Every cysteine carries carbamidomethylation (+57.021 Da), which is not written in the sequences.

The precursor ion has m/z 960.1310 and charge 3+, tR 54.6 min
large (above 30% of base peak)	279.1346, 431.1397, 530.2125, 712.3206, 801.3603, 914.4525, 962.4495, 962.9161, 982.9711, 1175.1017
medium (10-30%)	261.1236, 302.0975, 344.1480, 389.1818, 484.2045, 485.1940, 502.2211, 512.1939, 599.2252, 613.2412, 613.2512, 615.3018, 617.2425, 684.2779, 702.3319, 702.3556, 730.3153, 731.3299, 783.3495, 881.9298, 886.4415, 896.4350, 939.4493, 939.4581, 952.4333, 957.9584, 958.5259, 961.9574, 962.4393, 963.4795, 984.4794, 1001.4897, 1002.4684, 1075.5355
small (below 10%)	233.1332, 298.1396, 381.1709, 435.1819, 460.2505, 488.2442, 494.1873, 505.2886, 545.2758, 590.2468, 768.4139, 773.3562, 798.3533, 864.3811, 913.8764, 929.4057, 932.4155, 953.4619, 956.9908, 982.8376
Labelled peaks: 302.0975 = b_3, 344.1480 = internal DEV, 431.1397 = b_4, 512.1939 = b_5-H2O, 530.2125 = b_5, 599.2252 = b_6-H2O, 617.2425 = b_6, 702.3319 = a_7, 712.3206 = b_7-H2O, 730.3153 = b_7, 768.4139 = y_6, 783.3495 = b_8-H2O, 801.3603 = b_8, 881.9298 = y_16²⁺, 896.4350 = b_9-H2O, 914.4525 = b_9, 939.4581 = y_17²⁺, 982.9711 = y_18²⁺, 1001.4897 = b_10, 1175.1017 = y_22²⁺
Best match: DADEVSLALSN(+0.98)SIATEALHGDISQHQR 80%; else other 20%
Observed mass: 2877.371 Da

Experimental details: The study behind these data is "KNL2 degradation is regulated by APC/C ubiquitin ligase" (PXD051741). The sample comes from Arabidopsis thaliana. GS-tagged KNL2 was affinity-purified on IgG magnetic beads from PSB-D cell extracts, separated by SDS-PAGE, and the gel lanes were sliced and digested in-gel with trypsin. Peptides were run on a C18 nanoLC coupled to a maXis plus UHR-QTOF with DDA and CID. The digestion used trypsin. Instrument for these spectra: maXis.